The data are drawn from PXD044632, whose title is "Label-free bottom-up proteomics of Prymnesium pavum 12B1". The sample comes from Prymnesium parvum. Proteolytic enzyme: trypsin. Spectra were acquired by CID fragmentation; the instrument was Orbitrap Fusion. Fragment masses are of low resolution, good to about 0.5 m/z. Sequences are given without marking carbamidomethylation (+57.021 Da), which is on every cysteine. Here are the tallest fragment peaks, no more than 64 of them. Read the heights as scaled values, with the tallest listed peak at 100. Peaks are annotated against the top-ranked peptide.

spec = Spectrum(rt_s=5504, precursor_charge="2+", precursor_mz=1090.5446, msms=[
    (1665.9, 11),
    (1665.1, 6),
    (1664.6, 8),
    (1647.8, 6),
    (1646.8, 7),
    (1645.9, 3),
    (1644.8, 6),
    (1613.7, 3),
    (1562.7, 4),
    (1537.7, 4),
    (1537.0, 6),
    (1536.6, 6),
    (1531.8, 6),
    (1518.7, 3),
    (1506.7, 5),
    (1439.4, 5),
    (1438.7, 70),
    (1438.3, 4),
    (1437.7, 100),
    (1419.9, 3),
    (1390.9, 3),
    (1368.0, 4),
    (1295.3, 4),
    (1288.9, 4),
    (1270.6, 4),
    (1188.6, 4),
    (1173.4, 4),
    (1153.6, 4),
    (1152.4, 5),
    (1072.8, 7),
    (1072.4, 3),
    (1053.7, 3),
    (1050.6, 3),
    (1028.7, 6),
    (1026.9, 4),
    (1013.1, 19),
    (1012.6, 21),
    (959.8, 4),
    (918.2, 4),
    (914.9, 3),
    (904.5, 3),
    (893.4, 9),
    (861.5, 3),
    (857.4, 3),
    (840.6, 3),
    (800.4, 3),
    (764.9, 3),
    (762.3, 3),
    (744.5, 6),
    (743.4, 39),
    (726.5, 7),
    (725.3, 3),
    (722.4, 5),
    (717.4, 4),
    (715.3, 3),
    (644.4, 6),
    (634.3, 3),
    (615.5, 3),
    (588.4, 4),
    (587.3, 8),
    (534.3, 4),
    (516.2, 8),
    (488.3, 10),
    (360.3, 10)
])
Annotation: 360.3 [y4], 488.3 [a5], 534.3 [y6], 644.4 [b6], 725.3 [b7-H2O], 726.5 [b7-NH3], 743.4 [b7], 762.3 [y8], 840.6 [b8], 893.4 [y9], 1012.6 [y20^2], 1028.7 [b10], 1152.4 [y12], 1153.6 [y12 M+1], 1188.6 [a12], 1270.6 [b13-NH3], 1437.7 [y15], 1518.7 [y16-H2O], 1531.8 [b15], 1664.6 [y17]
Proposed peptide: GVPYVQVPTSSTAMIDSSVGGK
Confidence: very high
PTMs: none
Elemental formula: C94H154N24O33S
Precursor error: -3.9 ppm
Matched intensity: 48%
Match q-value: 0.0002